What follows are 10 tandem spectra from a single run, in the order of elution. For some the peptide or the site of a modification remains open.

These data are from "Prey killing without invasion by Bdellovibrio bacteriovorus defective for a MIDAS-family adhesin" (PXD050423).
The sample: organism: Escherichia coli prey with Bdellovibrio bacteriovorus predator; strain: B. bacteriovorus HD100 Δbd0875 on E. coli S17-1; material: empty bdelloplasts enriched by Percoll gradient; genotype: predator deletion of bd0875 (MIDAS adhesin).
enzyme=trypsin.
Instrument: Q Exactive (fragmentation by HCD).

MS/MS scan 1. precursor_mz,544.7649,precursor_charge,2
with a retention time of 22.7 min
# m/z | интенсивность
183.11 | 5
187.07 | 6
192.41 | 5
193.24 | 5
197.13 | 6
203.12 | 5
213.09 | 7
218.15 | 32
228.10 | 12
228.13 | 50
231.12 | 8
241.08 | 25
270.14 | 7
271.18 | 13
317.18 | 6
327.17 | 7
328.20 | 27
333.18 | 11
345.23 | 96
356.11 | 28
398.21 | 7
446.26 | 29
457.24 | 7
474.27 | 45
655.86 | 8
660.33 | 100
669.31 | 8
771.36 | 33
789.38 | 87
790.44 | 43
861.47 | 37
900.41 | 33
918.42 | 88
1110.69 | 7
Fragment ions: 187.07 is int. DA; 271.18 is y2-NH3+; 328.20 is y3-NH3+; 345.23 is y3+; 457.24 is y4-NH3+; 474.27 is y4+; 660.33 is y6+; 771.36 is y7-H2O+; 789.38 is y7+; 900.41 is y8-H2O+; 918.42 is y8+
Suggested sequence: GLEEDAEGLR
Estimated probability: 95%
Modifications: none
Formula: C44H73N13O19
Bond coverage: 5 of 9
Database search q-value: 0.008
Another precursor seems to contribute: GGLAGSTVLDAK (2+), giving 218.15 is y2+; 228.13 is b3+; 333.18 is y3+; 446.26 is y4+; 790.44 is y8+; 861.47 is y9+

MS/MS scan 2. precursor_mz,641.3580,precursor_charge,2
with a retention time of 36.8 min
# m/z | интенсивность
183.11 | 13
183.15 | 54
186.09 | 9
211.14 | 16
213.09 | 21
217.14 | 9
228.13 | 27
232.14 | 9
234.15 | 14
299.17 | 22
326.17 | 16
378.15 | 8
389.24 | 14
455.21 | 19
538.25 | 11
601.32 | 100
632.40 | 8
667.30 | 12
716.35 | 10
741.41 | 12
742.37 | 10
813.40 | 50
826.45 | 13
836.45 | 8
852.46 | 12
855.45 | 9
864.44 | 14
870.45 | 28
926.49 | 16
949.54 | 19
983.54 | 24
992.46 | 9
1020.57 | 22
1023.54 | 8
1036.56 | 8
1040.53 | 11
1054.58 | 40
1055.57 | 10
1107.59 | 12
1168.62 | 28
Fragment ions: none
Suggested sequence: unknown

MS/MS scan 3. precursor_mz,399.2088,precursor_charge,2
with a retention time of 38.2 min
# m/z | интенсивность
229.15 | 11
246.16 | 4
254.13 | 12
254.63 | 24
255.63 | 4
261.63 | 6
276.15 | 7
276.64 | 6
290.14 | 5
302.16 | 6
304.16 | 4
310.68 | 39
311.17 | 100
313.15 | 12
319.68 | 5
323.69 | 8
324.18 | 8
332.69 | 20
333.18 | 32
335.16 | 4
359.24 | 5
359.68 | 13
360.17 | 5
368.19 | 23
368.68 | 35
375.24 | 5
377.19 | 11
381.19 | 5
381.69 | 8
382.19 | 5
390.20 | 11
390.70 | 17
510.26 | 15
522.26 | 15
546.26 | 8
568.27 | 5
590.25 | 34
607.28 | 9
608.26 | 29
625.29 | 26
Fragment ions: none
Suggested sequence: unidentified

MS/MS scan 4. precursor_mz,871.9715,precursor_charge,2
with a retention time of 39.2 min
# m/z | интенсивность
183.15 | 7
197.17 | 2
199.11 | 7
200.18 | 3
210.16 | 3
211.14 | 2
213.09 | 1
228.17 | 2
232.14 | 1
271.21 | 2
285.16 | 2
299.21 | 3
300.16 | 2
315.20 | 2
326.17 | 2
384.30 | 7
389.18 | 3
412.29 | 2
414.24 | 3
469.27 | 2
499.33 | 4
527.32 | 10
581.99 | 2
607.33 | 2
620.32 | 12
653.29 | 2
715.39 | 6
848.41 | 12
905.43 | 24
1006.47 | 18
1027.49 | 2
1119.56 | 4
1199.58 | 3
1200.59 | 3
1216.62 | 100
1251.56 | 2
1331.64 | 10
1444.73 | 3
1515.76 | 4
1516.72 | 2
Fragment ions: 183.15 is int. PL-CO; 199.11 is int. TP; 211.14 is int. PL; 499.33 is a6+; 527.32 is b6+; 905.43 is y7+; 1006.47 is y8+; 1119.56 is y9+; 1199.58 is y10-NH3+; 1200.59 is y10-NH3+ M+1; 1216.62 is y10+
Suggested sequence: ISVGVAPLTPEFGHYR
Estimated probability: 75%

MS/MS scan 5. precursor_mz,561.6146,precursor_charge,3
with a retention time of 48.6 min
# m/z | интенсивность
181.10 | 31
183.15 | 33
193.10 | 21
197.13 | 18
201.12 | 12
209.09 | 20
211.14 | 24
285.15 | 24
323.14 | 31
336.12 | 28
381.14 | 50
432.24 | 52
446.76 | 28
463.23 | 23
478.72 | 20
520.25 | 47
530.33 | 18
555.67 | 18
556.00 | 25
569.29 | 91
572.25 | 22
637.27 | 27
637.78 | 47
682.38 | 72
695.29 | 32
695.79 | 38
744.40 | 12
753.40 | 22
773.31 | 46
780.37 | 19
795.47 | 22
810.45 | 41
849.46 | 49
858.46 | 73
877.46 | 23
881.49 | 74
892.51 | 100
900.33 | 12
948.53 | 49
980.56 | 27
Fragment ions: none
Suggested sequence: not identified

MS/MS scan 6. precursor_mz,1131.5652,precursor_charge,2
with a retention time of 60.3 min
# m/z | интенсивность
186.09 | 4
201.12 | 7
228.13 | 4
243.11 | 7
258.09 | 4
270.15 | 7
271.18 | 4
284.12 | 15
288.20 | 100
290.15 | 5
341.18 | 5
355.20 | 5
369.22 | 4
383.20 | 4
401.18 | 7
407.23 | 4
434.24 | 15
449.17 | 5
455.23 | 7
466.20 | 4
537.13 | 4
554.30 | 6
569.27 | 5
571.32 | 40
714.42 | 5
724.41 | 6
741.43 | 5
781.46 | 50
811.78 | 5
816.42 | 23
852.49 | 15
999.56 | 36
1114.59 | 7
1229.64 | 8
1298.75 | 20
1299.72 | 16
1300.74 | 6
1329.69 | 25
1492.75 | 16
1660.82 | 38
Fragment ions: none
Suggested sequence: no confident match

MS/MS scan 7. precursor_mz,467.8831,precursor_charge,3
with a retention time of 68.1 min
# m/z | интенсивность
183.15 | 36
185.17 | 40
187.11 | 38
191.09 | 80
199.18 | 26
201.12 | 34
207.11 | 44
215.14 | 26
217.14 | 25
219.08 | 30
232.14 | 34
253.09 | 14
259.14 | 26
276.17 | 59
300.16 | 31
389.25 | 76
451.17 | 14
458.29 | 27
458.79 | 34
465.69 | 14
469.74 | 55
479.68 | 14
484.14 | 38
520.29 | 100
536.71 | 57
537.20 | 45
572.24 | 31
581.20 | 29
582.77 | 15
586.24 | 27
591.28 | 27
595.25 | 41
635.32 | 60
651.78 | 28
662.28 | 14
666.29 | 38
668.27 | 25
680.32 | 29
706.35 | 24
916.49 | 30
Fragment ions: none
Suggested sequence: none found

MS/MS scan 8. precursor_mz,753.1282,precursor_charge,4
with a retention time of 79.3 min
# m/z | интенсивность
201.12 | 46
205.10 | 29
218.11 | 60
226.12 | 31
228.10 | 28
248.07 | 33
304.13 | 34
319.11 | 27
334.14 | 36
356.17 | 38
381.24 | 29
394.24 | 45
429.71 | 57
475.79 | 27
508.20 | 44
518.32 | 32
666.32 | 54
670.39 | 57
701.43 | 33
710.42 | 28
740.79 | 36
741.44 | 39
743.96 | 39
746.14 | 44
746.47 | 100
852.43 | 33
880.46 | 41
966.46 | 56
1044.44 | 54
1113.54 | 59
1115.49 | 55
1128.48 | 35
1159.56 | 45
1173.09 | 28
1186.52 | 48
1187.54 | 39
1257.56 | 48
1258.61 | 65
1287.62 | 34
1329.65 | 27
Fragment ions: none
Suggested sequence: none found

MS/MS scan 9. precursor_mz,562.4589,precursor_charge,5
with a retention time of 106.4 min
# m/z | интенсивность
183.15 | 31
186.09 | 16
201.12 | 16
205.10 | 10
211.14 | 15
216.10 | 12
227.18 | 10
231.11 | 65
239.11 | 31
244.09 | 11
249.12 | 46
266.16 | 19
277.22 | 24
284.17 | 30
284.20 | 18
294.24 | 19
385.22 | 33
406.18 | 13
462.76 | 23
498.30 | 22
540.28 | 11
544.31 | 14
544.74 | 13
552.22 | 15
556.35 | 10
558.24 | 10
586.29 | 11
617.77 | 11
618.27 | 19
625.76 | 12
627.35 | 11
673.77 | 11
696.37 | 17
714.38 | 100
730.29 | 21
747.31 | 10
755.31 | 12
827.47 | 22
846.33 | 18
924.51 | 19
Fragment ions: none
Suggested sequence: unknown

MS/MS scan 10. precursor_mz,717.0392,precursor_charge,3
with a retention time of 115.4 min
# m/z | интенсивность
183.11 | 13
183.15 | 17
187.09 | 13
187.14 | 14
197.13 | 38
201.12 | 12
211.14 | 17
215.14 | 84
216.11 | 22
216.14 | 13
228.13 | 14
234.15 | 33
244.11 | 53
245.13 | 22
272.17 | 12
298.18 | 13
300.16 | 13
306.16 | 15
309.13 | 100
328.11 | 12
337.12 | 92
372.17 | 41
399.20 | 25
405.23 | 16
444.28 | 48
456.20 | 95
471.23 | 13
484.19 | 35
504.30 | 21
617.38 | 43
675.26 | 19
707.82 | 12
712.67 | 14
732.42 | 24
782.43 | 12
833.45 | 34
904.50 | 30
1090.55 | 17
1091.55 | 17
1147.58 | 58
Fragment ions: none
Suggested sequence: unassigned